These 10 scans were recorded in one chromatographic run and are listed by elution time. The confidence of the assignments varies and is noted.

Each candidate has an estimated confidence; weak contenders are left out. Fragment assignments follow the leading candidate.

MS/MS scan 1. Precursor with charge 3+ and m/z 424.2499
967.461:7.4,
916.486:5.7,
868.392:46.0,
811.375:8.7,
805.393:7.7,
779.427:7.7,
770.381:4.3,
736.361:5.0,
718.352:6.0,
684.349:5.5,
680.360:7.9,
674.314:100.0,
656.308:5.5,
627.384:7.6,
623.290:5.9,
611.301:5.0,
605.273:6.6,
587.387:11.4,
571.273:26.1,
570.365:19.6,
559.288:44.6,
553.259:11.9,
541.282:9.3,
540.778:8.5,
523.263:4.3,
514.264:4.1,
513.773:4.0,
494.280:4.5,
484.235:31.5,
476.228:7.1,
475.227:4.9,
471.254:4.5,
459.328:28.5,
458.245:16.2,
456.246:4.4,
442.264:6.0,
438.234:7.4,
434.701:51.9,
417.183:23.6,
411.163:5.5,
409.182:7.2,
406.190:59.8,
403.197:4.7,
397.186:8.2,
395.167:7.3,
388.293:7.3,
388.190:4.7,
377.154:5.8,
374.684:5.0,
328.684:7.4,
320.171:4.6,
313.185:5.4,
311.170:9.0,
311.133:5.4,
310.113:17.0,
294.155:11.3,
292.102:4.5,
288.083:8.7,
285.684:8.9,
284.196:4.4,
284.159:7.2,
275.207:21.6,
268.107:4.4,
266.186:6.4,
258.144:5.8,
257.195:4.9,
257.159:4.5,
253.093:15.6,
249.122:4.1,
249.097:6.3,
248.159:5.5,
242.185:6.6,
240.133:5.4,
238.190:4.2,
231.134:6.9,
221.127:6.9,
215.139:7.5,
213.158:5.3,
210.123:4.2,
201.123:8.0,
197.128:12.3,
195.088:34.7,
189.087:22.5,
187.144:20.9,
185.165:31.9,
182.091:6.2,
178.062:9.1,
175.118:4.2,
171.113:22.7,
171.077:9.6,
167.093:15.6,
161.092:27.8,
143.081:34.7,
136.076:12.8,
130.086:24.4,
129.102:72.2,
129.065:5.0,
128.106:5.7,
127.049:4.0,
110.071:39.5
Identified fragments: y1-H2O 129.102 | y1-NH3 130.086 | y2-NH3 201.123 | b2-H2O 210.123 | y3-H2O 257.159 | y3-NH3 258.144 | y6-NH3 2+ 285.684 | b4-H2O 438.234 | b4 456.246 | b5-H2O 553.259 | y6-NH3 570.365 | b5 571.273 | y6 587.387 | b6 684.349 | b7-H2O 779.427
Putative peptide: QVVEDLLKAGAK
Confidence in the match: 90%
Next best: -
PTMs: none | From protein: Oxysterol-binding protein-related protein 1 (Osbpl1a, Q91XL9) | Order not fixed by the main ion series: Q1-E4, L7-K12

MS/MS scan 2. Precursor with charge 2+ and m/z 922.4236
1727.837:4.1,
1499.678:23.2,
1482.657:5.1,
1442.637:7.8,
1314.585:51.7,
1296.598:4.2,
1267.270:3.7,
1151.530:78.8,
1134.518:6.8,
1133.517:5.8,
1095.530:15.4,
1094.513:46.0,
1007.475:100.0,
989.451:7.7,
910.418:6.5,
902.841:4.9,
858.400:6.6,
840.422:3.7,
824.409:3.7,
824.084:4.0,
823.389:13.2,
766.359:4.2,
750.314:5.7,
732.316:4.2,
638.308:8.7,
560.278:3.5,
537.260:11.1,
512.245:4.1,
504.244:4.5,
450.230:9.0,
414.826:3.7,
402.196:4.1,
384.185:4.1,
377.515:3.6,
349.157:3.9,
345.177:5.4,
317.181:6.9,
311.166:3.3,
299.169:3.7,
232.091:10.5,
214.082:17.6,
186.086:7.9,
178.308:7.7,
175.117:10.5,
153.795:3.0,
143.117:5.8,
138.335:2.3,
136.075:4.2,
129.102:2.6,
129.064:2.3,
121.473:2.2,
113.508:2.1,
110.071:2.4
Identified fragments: immonium Y 136.075 | y1 175.117 | int(GQ) 186.086 | b3-H2O 214.082 | b3 232.091 | int(LGQ) 299.169 | a4 317.181 | b4 345.177 | b5-H2O 384.185 | b5 402.196 | y4 450.230 | y10 2+ 504.244 | b6-H2O 512.245 | y5 537.260 | y6 638.308 | y7 766.359 | y8 823.389 | y9 910.418 | y10-H2O 989.451 | y10 1007.475 | y11 1094.513 | y12-H2O 1133.517 | y12-NH3 1134.518 | y12 1151.530 | y13-H2O 1296.598 | y13 1314.585 | y14 1442.637 | y15-NH3 1482.657 | y15 1499.678
Putative peptide: SSGLGQYGSPSGQTSSSTR
Confidence in the match: 99%
Next best: -
PTMs: none | From protein: Hornerin (Hrnr, Q8VHD8) | Order not fixed by the main ion series: S1-G3, S16-T18

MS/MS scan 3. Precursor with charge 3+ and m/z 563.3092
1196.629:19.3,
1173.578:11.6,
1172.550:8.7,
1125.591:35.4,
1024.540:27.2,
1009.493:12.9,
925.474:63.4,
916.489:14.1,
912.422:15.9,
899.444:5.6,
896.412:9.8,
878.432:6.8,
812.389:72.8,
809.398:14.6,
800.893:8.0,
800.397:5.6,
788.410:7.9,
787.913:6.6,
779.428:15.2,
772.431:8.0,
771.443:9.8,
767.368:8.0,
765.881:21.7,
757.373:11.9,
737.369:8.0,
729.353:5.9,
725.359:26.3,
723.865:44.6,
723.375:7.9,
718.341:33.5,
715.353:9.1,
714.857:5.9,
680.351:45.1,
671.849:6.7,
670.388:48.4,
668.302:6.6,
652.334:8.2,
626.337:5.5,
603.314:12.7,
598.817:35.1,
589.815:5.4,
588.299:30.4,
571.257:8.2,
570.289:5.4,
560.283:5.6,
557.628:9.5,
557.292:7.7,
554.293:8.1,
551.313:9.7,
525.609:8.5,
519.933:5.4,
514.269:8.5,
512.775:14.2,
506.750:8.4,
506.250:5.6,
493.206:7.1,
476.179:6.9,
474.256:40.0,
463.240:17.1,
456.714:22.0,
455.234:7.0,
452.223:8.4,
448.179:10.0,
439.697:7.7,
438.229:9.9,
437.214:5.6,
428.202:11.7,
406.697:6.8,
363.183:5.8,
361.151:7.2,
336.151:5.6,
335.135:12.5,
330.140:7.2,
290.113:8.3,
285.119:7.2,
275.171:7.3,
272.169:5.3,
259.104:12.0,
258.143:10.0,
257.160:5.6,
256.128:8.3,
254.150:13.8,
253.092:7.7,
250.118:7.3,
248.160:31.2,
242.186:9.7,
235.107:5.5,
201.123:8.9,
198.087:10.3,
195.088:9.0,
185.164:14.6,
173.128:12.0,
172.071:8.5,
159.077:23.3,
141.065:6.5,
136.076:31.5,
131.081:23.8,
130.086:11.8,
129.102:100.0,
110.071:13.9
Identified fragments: immonium H 110.071 | y1-H2O 129.102 | y1-NH3 130.086 | immonium Y 136.076 | b2 242.186 | y2-H2O 257.160 | y2-NH3 258.143 | y2 275.171 | y3 438.229 | y8-NH3 2+ 514.269 | y13 3+ 525.609 | y4 551.313 | parent-NH3 3+ 557.628 | y5 680.351 | y12-H2O 2+ 714.857 | y12-NH3 2+ 715.353 | y12 2+ 723.865 | b7 772.431 | y6 779.428 | y13 2+ 787.913 | y13 2+ 13C 788.410 | y7 916.489 | y9 1173.578
Putative peptide: LKSSVEQHVELYQK
Confidence in the match: 90%
Next best: -
PTMs: none | From protein: Transforming growth factor beta-1 proprotein (Tgfb1, P04202) | Order not fixed by the main ion series: S3-V5, E6-Q7, Q13-K14

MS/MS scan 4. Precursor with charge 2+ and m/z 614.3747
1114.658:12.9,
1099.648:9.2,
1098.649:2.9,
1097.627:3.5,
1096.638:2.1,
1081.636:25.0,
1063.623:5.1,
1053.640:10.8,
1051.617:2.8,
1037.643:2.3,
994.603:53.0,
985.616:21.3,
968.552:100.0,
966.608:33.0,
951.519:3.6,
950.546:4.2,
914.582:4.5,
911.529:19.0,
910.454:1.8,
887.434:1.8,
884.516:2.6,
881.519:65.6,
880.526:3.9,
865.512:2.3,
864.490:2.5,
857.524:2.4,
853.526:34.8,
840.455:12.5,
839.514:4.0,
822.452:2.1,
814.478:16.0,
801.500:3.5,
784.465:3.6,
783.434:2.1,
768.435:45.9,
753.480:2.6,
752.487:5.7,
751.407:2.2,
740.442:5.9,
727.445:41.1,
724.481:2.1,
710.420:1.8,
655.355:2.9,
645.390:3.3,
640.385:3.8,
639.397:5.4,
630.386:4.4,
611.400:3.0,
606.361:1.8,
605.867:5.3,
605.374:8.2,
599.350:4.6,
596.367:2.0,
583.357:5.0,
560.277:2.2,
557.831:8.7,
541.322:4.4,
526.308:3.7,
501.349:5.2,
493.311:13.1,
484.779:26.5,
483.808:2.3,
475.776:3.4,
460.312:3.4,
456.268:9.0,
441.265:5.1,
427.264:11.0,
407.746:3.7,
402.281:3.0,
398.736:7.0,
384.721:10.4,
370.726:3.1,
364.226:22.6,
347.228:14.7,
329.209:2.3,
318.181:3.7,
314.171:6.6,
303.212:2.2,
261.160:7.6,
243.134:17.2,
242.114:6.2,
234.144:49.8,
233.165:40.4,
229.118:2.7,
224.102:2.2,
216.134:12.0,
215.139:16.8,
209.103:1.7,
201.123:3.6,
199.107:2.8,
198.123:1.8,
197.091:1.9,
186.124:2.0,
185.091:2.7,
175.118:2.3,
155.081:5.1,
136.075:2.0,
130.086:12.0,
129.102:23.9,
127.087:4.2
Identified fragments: y1-H2O 129.102 | y1-NH3 130.086 | int(LS) 201.123 | a2 215.139 | y2-H2O 216.134 | y2 234.144 | b2 243.134 | b3 314.171 | y3 347.228 | b7 2+ 384.721 | b8 2+ 441.265 | y4 460.312 | y9 2+ 493.311 | b10 2+ 541.322 | y10 2+ 557.831 | b5 583.357 | parent-H2O 2+ 605.374 | parent-NH3 2+ 605.867 | y6 645.390 | a7 740.442 | b7-NH3 751.407 | b7 768.435 | y7-NH3 784.465 | y7 801.500 | a8 853.526 | b8-NH3 864.490 | b8 881.519 | y8 914.582 | a9 966.608 | y9 985.616 | b9 994.603 | a10 1053.640 | b10-H2O 1063.623 | b10 1081.636 | y10-H2O 1096.638 | y10-NH3 1097.627 | y10 1114.658
Putative peptide: IEAIRGQILSK
Confidence in the match: 99%
Next best: -
PTMs: none | Order not fixed by the main ion series: G6-Q7
Probably mixed in: FIGPSPEVVRK [z=2] - b2 261.160 | y2 303.212 | b3 318.181 | y3 402.281 | y4 501.349 | y6 727.445 | y7 814.478 | y8 911.529 | y9 968.552

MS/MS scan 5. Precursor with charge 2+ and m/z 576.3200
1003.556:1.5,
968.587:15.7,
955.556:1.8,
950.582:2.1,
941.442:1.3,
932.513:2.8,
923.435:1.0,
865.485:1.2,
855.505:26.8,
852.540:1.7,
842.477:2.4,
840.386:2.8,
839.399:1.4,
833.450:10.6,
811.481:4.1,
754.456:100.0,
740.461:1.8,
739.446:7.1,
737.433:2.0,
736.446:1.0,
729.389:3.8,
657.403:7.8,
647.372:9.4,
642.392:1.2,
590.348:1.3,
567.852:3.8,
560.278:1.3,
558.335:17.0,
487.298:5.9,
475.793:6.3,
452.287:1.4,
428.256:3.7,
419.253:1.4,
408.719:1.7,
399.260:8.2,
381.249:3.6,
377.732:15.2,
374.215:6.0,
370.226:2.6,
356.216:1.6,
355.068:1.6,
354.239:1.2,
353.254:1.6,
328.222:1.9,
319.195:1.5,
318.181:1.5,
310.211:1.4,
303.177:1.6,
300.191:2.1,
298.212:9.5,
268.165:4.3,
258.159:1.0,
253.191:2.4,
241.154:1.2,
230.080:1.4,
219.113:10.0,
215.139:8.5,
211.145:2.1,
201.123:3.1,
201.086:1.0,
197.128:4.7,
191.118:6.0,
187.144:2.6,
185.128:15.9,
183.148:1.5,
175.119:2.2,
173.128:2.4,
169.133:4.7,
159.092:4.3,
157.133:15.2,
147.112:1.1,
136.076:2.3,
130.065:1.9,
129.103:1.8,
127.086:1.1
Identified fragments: none
Putative peptide: no reliable match

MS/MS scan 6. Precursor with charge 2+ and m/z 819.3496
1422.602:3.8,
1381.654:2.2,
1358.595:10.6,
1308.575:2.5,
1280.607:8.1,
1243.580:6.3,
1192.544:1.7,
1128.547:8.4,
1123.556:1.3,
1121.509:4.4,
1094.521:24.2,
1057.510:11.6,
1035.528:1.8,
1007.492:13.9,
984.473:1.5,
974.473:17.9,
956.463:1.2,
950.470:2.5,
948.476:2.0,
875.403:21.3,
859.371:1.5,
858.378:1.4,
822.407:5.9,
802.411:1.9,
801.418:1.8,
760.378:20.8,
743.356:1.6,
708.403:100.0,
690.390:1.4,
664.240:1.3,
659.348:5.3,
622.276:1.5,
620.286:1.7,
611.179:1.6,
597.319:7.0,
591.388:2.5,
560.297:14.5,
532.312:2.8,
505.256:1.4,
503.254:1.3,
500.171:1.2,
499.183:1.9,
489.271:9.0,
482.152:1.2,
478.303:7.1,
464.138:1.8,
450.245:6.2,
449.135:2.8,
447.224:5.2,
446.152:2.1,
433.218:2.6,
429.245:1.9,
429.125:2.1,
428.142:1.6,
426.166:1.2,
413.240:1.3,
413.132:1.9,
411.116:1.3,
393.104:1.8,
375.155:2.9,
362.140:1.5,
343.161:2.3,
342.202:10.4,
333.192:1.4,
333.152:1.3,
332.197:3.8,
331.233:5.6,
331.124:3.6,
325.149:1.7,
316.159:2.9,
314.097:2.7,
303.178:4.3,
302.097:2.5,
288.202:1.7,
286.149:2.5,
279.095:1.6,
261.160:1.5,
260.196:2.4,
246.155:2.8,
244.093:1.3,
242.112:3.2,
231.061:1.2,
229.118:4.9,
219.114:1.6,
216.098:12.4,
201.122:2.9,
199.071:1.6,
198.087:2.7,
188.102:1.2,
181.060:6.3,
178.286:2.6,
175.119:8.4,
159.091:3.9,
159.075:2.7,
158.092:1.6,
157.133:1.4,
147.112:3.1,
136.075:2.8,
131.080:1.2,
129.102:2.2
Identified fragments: immonium Y 136.075 | y1-NH3 158.092 | y1 175.119 | a2 188.102 | b2-H2O 198.087 | b2-NH3 199.071 | b2 216.098 | y2-NH3 286.149 | int(DDA) 302.097 | y2 303.178 | b3-NH3 314.097 | b3 331.124 | int(M(ox)VD) 362.140 | int(DYF) 426.166 | b4-H2O 428.142 | b4-NH3 429.125 | y3-NH3 433.218 | b4 446.152 | int(DDAM(ox)) 449.135 | y3 450.245 | b5-H2O 499.183 | y4 597.319 | y5-NH3 743.356 | y5 760.378 | y6-NH3 858.378 | y6 875.403 | y7-H2O 956.463 | y7 974.473 | y8-CH4SO 1057.510 | y8 1121.509 | y9-CH4SO 1128.547 | y9 1192.544 | y10-CH4SO 1243.580 | y11-CH4SO 1358.595 | y11 1422.602
Putative peptide: SQDDAM(ox)VDYFFQR
Confidence in the match: 99%
Next best: -
PTMs: oxidation on M6 | From protein: Pumilio homolog 1 (Pum1, Q80U78) | Order not fixed by the main ion series: S1-Q2

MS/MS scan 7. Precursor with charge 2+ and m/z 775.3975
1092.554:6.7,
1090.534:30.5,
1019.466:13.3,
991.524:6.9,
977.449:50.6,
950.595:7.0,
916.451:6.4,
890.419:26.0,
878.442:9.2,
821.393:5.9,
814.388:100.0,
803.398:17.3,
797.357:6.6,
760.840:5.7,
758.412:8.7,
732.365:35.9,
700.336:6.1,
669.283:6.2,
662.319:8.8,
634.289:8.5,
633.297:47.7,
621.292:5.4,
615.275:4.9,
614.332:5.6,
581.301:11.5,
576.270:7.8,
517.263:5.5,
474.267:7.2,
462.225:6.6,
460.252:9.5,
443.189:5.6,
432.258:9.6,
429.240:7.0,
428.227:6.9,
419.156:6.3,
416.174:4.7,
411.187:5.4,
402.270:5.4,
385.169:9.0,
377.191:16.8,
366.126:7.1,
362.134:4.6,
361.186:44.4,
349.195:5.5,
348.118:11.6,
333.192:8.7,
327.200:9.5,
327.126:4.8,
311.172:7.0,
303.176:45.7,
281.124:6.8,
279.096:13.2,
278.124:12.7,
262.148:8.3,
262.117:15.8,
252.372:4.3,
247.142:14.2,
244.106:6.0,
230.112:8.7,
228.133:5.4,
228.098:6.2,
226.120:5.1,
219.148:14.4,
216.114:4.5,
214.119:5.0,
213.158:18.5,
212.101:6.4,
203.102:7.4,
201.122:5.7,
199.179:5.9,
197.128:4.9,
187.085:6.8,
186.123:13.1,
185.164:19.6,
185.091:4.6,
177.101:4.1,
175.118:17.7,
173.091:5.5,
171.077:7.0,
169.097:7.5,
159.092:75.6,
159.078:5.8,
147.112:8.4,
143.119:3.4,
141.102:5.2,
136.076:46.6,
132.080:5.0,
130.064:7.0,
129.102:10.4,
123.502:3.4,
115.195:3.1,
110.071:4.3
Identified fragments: immonium Y 136.076 | y1 175.118 | a2 219.148 | b2 247.142 | y2 303.176 | int(NVL) 327.200 | a3 333.192 | b3 361.186 | a4 432.258 | b4 460.252 | int(FNVL) 474.267 | y7-NH3 797.357 | y7 814.388 | y8 977.449 | y9 1090.534
Putative peptide: VFNVLYPMPADQR
Confidence in the match: 99%
Next best: -
PTMs: none | From protein: Activating molecule in BECN1-regulated autophagy protein 1 (Ambra1, A2AH22) | Order not fixed by the main ion series: V1-F2, P7-D11

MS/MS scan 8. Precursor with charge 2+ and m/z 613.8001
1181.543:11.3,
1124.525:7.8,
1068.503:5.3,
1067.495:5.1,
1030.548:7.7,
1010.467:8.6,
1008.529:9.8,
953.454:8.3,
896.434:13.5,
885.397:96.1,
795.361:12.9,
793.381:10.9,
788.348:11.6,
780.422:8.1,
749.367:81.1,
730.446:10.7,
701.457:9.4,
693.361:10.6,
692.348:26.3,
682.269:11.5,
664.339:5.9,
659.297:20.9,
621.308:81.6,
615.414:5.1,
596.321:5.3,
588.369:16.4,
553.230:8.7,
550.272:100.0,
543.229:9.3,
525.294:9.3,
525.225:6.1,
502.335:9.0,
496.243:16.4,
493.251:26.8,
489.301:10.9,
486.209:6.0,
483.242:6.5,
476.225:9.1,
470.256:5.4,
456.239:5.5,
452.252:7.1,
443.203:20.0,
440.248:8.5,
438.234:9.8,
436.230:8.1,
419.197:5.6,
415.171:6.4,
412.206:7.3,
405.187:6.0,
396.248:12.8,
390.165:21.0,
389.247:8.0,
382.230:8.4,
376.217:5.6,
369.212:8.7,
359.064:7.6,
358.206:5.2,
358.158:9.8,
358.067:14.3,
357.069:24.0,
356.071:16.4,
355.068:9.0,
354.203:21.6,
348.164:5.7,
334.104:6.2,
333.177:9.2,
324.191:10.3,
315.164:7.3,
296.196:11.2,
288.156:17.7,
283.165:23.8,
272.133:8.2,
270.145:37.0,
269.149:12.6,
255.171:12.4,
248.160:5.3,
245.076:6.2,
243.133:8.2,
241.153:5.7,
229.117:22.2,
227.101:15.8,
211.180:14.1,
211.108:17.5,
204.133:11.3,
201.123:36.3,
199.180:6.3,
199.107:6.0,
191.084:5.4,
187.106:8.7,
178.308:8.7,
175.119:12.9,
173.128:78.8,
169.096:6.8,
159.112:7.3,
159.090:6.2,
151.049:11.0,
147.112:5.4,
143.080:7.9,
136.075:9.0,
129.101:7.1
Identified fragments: y1-H2O 129.101 | immonium Y 136.075 | y1 147.112 | y2-NH3 187.106 | a2 201.123 | y2 204.133 | b2-H2O 211.108 | b2 229.117 | y3-H2O 315.164 | b3-H2O 324.191 | y3 333.177 | int(PEY) 390.165 | y7 2+ 443.203 | y4 496.243 | int(PEYY) 553.230 | y5 659.297 | int(PEYYE) 682.269 | y6 788.348 | y7 885.397 | y9-H2O 1067.495 | y9-NH3 1068.503
Putative peptide: (ac)-VSIPEYYEGK
Confidence in the match: 99%
Next best: -
PTMs: acetylation on the N-terminus | From protein: Fatty acyl-CoA reductase 1 (Far1, Q922J9) | Order not fixed by the main ion series: V1-S2

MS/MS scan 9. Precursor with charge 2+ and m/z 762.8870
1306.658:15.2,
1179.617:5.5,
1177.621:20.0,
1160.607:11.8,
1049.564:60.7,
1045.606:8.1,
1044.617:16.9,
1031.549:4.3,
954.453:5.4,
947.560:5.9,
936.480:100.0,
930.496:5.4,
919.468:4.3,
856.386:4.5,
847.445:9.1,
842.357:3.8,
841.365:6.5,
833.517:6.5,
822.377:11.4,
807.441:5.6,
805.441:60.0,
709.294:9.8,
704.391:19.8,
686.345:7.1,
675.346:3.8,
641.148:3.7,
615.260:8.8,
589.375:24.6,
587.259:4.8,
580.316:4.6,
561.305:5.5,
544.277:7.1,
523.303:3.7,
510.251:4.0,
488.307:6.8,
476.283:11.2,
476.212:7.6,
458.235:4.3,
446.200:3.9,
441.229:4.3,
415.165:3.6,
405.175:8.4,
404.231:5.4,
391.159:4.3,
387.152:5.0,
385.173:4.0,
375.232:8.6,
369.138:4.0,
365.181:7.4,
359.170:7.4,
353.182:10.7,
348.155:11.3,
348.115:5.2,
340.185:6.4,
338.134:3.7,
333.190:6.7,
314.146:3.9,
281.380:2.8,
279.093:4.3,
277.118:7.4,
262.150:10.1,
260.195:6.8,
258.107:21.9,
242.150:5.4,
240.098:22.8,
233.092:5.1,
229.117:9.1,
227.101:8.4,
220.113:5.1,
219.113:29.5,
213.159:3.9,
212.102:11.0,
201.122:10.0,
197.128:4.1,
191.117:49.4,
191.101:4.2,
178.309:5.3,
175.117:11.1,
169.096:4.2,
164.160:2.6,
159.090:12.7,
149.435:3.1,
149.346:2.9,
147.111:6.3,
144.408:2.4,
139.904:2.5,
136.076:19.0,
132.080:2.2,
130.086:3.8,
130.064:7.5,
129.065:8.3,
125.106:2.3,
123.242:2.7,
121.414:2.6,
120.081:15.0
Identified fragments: immonium F 120.081 | y1 175.117 | a2 191.117 | int(LS) 201.122 | b2 219.113 | int(DL) 229.117 | int(EQ-H2O) 240.098 | int(QL) 242.150 | int(EQ) 258.107 | y2 262.150 | int(FE) 277.118 | b3 348.155 | y3 375.232 | int(FEQ) 405.175 | b4 476.212 | y4 476.283 | y10-H2O 2+ 580.316 | y6 704.391 | y7 805.441 | y8 936.480 | y9-H2O 1031.549 | y9 1049.564 | y10-NH3 1160.607 | y10 1177.621 | y11 1306.658
Putative peptide: AFEQLMTDLTLSR
Confidence in the match: 99%
Next best: -
PTMs: none | From protein: CREB-regulated transcription coactivator 3 (Crtc3, Q91X84) | Order not fixed by the main ion series: A1-F2, D8-L9

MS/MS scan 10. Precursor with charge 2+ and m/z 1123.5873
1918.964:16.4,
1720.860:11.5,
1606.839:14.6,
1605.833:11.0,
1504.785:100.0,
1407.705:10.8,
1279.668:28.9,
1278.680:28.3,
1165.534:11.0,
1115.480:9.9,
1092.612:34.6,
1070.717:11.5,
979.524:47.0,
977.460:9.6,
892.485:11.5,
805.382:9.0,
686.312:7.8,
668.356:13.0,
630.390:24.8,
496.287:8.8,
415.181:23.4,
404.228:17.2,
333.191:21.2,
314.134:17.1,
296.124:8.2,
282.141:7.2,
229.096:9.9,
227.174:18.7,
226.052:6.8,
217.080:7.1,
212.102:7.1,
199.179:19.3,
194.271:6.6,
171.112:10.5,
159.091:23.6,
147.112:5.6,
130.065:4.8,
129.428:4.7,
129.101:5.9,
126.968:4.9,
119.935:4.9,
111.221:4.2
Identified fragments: immonium W 159.091 | a2 199.179 | int(TD) 217.080 | b2 227.174 | int(PTD-H2O) 296.124 | int(PTD) 314.134 | int(TPTD) 415.181 | y6 630.390 | y8 892.485 | y9 979.524 | y10 1092.612 | y11 1278.680 | y12 1407.705 | y13 1504.785 | y14 1605.833 | y14 13C 1606.839 | y15 1720.860 | y17 1918.964
Putative peptide: LLTPTDTPEWLSFDVTGVVR
Confidence in the match: 99%
Next best: -
PTMs: none | From protein: Transforming growth factor beta-1 proprotein (Tgfb1, P04202) | Order not fixed by the main ion series: P4-T5, F13-D14, V15-R20

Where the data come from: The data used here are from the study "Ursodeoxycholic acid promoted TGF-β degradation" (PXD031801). Sample source (organism): Mus musculus. Experimental condition: strain: HEK293T; material: immunoprecipitate from cells. enzyme=trypsin. Acquisition: HCD on Orbitrap Fusion Lumos.